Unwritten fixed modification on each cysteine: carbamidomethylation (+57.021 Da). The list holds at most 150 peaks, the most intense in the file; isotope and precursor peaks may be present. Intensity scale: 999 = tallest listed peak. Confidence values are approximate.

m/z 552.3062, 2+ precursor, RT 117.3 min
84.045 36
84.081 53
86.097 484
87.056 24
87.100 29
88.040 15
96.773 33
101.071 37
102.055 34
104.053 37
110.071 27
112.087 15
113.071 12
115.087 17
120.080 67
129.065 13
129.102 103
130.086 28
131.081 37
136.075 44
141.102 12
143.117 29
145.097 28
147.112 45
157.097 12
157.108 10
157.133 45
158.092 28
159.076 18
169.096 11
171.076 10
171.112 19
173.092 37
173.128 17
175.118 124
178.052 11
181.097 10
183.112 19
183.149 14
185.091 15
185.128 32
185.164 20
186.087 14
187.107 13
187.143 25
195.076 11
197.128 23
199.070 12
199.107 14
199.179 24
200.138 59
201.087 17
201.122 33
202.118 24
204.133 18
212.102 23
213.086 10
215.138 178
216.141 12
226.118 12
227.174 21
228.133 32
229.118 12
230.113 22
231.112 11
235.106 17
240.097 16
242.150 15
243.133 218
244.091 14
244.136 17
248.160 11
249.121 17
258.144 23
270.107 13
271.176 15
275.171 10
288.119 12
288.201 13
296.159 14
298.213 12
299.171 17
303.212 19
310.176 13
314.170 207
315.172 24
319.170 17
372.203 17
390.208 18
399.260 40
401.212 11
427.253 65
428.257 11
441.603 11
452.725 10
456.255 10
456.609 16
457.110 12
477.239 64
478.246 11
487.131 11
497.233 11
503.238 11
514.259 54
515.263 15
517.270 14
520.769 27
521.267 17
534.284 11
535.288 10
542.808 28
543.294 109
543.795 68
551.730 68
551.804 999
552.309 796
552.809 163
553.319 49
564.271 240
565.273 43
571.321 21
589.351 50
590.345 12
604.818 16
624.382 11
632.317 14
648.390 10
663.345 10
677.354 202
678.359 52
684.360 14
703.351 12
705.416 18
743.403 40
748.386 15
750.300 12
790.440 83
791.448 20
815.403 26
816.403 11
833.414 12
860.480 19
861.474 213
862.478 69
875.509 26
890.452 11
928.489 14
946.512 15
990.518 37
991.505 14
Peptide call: IEALLSSASGR 0.99
Mods: none
Theoretical neutral mass: 1102.5982 Da
Error: -0.4 ppm
Explained intensity: 43%
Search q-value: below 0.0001
Marked peaks: 175.12 [y1+] | 319.17 [y3+] | 390.21 [y4+] | 477.24 [y5+] | 564.27 [y6+] | 677.35 [y7+] | 790.44 [y8+] | 861.47 [y9+] | 990.52 [y10+] | 243.13 [b2+] | 314.17 [b3+] | 427.25 [b4+] | 157.11 [y1-H2O+] | 158.09 [y1-NH3+] | 296.16 [b3-H2O+] | 215.14 [a2+] | 399.26 [a4+] | 543.29 [p-H2O++] | 131.08 [internal SA-CO] | 157.13 [internal AL-CO] | 159.08 [internal SA] | 173.09 [internal EA-CO] | 173.13 [internal LS-CO] | 183.11 [internal LS-H2O] | 185.13 [internal AL] | 199.18 [internal LL-CO] | 201.09 [internal EA] | 201.12 [internal LS] | 227.17 [internal LL] | 298.21 [internal ALL] | 84.05 [Imm-E-H2O] | 86.10 [Imm-L/I] | 102.06 [Imm-E] | 112.09 [Imm-R-NH3] | 87.10 [Imm-L/I isotope] | 216.14 [a2+ isotope] | 244.14 [b2+ isotope] | 315.17 [b3+ isotope] | 428.26 [b4+ isotope] | 478.25 [y5+ isotope] | 543.80 [p-H2O++ isotope] | 565.27 [y6+ isotope] | 678.36 [y7+ isotope] | 791.45 [y8+ isotope] | 862.48 [y9+ isotope]

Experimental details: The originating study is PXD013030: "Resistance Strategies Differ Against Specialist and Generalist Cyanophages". Experimental condition: organism: Synechococcus; treatment: cyanophage infection. The enzyme used for digestion was trypsin. The fragmentation method was HCD, and the measurements were made on Q Exactive.